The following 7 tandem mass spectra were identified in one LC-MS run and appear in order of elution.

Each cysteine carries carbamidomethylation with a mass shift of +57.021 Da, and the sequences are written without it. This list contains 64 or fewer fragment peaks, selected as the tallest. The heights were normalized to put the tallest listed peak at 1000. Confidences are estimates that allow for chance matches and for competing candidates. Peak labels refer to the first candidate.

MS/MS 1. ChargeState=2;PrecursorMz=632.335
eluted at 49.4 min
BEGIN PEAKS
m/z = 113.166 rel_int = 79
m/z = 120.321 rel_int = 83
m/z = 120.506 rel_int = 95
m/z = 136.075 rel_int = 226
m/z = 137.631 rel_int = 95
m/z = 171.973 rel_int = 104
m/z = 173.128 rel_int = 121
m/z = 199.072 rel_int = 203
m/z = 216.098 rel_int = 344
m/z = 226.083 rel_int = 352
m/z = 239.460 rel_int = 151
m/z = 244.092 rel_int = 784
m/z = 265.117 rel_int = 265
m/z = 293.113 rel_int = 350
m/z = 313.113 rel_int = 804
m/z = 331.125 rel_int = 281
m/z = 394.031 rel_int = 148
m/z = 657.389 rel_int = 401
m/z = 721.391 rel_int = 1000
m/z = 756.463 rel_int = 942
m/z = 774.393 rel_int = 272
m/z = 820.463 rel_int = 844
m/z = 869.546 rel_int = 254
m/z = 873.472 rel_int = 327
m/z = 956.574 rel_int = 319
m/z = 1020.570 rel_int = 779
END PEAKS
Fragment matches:
mz,ion
721.391,y7
820.463,y8
1020.570,y10
244.092,b2
331.125,b3
657.389,y7-CH4SO
756.463,y8-CH4SO
869.546,y9-CH4SO
956.574,y10-CH4SO
226.083,b2-H2O
313.113,b3-H2O
216.098,a2
Best hit: NESIVGVM[+15.9949]LASK (0.90)
Molecular formula: C53H94N14O19S; Intensity explained: 74%; Source protein: Phosphoribosylamine--glycine ligase (purD, P65895); Protein's organism: Staphylococcus aureus; Neutral mass: 1262.655 Da

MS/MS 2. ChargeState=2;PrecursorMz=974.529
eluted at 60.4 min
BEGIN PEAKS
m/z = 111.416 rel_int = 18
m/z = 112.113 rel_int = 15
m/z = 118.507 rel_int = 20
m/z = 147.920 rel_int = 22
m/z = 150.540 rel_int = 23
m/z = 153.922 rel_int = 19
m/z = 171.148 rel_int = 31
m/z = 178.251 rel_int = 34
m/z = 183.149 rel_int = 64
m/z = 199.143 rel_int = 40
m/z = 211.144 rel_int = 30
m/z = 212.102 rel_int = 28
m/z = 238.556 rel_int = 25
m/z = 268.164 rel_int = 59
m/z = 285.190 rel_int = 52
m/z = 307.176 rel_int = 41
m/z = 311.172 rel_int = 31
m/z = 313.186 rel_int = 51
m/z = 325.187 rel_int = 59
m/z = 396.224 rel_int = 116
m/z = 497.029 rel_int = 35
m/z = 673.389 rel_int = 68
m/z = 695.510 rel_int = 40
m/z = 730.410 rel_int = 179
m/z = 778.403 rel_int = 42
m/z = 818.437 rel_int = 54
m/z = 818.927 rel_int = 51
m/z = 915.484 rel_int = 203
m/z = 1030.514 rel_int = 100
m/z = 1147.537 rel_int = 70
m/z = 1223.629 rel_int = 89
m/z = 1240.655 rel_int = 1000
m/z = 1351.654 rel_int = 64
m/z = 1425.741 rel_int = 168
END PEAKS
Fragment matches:
mz,ion
673.389,y6
730.410,y7
915.484,y9
1030.514,y10
1240.655,y12
1425.741,y14
818.437,y16++
199.143,b2
313.186,b3
1223.629,y12-NH3
171.148,a2
285.190,a3
183.149,internal-PL-CO
211.144,internal-PL
212.102,internal-NP
268.164,internal-PLG
311.172,internal-VNP
325.187,internal-NPL
396.224,internal-PLGQ
Best hit: VVNPLGQPIDGQGPINTTK (0.90)
Molecular formula: C85H142N24O28; Intensity explained: 82%; Source protein: ATP synthase subunit alpha (atpA, P63675); Protein's organism: Staphylococcus aureus; Neutral mass: 1947.043 Da

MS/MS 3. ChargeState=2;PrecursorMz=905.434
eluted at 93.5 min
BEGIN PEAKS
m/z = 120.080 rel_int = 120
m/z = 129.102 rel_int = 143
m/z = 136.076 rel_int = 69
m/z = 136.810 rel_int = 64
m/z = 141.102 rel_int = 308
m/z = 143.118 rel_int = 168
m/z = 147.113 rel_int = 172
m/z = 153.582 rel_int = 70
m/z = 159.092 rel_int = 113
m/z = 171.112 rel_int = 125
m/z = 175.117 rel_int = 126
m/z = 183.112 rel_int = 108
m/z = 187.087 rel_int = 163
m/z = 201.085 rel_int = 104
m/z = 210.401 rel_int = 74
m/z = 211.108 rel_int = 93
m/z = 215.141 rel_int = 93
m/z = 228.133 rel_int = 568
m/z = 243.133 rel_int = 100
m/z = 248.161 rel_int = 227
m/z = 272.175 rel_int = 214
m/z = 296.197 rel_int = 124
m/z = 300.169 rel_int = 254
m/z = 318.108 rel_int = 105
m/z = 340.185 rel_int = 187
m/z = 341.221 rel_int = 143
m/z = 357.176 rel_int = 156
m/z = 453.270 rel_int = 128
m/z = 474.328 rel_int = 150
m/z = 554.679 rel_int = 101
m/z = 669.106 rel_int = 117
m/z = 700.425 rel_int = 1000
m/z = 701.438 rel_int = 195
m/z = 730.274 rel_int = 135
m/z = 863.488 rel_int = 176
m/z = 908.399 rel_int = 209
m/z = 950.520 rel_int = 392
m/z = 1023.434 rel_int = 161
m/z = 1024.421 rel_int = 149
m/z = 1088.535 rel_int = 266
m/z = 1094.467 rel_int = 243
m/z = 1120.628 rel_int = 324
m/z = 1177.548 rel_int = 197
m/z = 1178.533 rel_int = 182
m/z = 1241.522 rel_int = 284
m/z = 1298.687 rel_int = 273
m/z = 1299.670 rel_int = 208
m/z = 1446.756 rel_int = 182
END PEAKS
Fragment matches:
mz,ion
147.113,y1
908.399,y8
1023.434,y9
1094.467,y10
1241.522,y11
228.133,b2
341.221,b3
129.102,y1-H2O
211.108,b2-NH3
357.176,internal-NIE
120.080,F immonium
Best hit: LNIEVFADGADIEEM[+15.9949]K (0.90)
Molecular formula: C78H124N18O29S; Intensity explained: 25%; Source protein: Transaldolase (GO814_13975, A0A5A8VMD0); Protein's organism: Staphylococcus aureus; Neutral mass: 1808.853 Da

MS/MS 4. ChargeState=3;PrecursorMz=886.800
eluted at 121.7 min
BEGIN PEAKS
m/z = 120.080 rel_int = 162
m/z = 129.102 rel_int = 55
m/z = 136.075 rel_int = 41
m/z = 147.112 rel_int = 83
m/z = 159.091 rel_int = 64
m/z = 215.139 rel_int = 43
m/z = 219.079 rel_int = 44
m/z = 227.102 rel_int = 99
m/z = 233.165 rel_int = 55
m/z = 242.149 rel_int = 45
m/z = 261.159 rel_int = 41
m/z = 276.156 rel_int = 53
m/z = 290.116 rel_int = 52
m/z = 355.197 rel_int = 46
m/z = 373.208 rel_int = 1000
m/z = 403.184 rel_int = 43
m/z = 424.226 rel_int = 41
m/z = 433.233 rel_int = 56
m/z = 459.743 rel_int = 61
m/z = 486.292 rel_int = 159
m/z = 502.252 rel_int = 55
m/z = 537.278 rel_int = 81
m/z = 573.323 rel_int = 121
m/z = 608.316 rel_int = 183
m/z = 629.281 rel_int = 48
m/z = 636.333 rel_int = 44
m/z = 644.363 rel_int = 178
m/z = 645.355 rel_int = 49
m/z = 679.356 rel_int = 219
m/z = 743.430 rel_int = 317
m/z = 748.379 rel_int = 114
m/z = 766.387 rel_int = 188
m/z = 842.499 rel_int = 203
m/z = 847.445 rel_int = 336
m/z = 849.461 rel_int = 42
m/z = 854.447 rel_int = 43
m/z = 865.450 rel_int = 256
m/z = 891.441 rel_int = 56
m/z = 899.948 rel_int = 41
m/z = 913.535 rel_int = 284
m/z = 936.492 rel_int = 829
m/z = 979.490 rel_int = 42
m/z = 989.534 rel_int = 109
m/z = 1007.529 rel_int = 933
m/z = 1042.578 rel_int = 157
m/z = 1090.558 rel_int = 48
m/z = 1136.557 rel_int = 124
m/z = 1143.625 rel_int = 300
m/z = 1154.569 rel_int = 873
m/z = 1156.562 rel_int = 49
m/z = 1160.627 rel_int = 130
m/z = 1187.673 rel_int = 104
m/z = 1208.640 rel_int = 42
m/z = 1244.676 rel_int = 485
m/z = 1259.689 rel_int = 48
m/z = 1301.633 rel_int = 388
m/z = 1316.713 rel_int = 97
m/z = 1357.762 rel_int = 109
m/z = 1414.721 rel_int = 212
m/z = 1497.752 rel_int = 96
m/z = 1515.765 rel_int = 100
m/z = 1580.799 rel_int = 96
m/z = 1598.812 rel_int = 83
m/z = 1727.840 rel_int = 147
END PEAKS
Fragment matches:
mz,ion
147.112,y1
276.156,y2
373.208,y3
486.292,y4
573.323,y5
644.363,y6
743.430,y7
842.499,y8
913.535,y9
1042.578,y10
1143.625,y11
1244.676,y12
1357.762,y13
537.278,b5
608.316,b6
679.356,b7
766.387,b8
865.450,b9
433.233,b9++
936.492,b10
1007.529,b11
1154.569,b12
1301.633,b13
1414.721,b14
1515.765,b15
129.102,y1-H2O
355.197,y3-H2O
748.379,b8-H2O
847.445,b9-H2O
424.226,b9-H2O++
459.743,b10-H2O++
1090.558,b12-CH4SO
1136.557,b12-H2O
1497.752,b15-H2O
1598.812,b16-H2O
1727.840,b17-H2O
899.948,b18-H2O++
215.139,internal-LT
219.079,internal-AM[+15.9949]
227.102,internal-PE
233.165,internal-FL-CO
242.149,internal-LQ
261.159,internal-FL
290.116,internal-AAM[+15.9949]
403.184,internal-TTEA
120.080,F immonium
Best hit: SALQHAASVAAM[+15.9949]FLTTEAVVASIPEK (0.99)
Molecular formula: C117H192N30O38S; Intensity explained: 89%; Neutral mass: 2657.378 Da

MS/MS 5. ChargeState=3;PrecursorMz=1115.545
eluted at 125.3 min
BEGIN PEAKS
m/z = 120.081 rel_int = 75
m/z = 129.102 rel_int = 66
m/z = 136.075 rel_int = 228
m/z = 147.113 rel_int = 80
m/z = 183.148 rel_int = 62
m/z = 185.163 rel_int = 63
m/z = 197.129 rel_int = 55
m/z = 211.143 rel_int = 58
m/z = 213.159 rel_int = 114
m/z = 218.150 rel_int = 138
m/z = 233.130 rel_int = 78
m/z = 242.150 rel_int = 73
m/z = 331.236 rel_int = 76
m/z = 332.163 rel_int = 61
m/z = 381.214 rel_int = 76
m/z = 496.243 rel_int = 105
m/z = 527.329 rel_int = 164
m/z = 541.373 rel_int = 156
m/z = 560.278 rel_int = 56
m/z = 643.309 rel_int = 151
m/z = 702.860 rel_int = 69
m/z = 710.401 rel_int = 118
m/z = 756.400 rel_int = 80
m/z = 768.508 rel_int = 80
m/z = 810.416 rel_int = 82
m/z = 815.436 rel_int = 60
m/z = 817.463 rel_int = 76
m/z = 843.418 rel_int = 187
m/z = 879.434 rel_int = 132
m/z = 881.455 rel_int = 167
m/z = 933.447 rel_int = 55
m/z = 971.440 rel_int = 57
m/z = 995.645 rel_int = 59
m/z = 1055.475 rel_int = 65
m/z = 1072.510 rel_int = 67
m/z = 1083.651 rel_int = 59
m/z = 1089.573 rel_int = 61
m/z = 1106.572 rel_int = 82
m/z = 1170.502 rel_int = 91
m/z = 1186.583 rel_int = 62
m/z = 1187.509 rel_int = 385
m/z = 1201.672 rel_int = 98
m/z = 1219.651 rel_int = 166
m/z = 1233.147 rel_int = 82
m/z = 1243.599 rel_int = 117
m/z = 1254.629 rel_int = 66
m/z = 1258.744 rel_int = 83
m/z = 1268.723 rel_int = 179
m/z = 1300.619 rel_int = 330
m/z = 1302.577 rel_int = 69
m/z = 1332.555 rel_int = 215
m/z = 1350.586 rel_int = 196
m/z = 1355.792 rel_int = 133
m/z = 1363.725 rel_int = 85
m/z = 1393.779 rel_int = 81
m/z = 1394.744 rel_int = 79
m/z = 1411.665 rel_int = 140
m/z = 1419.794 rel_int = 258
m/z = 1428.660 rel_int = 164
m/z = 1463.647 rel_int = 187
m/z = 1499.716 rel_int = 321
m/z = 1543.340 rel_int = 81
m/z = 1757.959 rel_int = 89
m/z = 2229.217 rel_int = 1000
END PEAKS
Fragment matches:
mz,ion
147.113,y1
218.150,y2
381.214,y3
496.243,y4
643.309,y5
756.400,y6
843.418,y7
1186.583,y10
1243.599,y11
1300.619,y12
1428.660,y13
1499.716,y14
242.150,b2
971.440,b8
1187.509,b10
1350.586,b11
1463.647,b12
129.102,y1-H2O
1411.665,y13-NH3
1170.502,b10-NH3
1332.555,b11-H2O
185.163,internal-LV-CO
213.159,internal-LV
120.081,F immonium
136.075,Y immonium
Best hit: QILEEDENTDYLVLGIAQGGNTQSLFDYAK (0.99)
Molecular formula: C147H226N36O53; Intensity explained: 45%; Source protein: Formimidoylglutamase (hutG, P63570); Protein's organism: Staphylococcus aureus; Neutral mass: 3343.613 Da

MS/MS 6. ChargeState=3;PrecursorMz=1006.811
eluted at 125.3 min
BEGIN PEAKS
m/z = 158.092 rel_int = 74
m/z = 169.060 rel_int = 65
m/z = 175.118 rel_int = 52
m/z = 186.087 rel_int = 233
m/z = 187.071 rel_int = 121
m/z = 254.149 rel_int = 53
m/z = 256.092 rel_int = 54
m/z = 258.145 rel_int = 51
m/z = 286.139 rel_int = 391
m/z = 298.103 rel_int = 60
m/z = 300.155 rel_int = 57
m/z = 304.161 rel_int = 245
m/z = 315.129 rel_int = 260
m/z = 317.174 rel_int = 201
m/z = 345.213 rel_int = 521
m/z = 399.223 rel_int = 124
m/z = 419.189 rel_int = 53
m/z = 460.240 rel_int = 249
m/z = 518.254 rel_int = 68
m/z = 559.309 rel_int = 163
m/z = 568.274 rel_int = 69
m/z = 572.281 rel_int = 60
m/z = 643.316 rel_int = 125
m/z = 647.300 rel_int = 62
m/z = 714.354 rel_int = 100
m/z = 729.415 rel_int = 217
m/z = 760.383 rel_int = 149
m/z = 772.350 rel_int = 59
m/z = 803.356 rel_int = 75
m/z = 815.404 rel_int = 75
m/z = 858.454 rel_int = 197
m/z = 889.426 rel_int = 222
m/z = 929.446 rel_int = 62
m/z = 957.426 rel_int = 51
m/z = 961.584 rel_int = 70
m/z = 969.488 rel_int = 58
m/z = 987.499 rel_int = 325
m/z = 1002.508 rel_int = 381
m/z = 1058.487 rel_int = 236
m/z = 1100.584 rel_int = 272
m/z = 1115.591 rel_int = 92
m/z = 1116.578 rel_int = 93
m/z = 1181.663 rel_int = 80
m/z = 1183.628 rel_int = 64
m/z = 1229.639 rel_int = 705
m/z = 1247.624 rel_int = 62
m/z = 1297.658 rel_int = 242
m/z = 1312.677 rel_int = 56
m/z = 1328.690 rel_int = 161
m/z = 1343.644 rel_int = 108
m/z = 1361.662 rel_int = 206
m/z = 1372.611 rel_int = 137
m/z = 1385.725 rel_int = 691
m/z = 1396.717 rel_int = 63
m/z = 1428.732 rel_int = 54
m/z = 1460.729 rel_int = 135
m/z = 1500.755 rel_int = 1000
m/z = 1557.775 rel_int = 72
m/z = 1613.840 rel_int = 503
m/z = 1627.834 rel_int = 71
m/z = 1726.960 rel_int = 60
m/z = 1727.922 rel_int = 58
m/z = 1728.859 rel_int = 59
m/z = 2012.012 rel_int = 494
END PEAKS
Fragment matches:
mz,ion
345.213,y3
460.240,y4
559.309,y5
729.415,y7
858.454,y8
987.499,y9
1100.584,y10
1247.624,y11
1361.662,y12
1460.729,y13
186.087,b2
315.129,b3
568.274,b6
1372.611,b14
969.488,y9-H2O
1183.628,y11-CH4SO
1297.658,y12-CH4SO
1343.644,y12-H2O
169.060,b2-NH3
298.103,b3-NH3
158.092,a2
254.149,internal-PGV
300.155,internal-EGI
399.223,internal-EGIV
572.281,internal-PGVGFN
Best hit: NAEPGVGFNAATNEWVNM[+15.9949]LEEGIVDPTK (0.99)
Molecular formula: C131H200N34O46S; Intensity explained: 36%; Neutral mass: 3017.411 Da

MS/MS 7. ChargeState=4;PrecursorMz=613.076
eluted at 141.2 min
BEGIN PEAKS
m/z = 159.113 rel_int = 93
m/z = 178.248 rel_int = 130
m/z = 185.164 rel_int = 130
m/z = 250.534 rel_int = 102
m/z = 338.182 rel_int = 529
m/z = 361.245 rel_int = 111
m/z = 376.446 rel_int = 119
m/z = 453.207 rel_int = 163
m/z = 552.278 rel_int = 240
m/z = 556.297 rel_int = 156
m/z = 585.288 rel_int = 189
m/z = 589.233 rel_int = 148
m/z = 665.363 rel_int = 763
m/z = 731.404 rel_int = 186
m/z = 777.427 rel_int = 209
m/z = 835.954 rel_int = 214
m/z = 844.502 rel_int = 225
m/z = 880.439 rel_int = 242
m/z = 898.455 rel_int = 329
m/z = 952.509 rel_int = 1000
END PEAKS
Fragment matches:
mz,ion
338.182,y2
453.207,y3
552.278,y4
665.363,y5
952.509,y8
585.288,b5
898.455,b8
880.439,b8-H2O
Best hit: QLVDEIAEVLSNSVSTVIVDYR (0.90)
Molecular formula: C107H177N27O38; Intensity explained: 65%; Source protein: Large ribosomal subunit protein uL10 (rplJ, P66048); Protein's organism: Staphylococcus aureus; Neutral mass: 2448.275 Da

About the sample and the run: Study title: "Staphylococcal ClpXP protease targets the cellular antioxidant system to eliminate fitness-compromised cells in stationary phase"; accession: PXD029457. Biological source: Staphylococcus aureus. The peptides come from proteins digested with trypsin. Spectra from Orbitrap Fusion Lumos.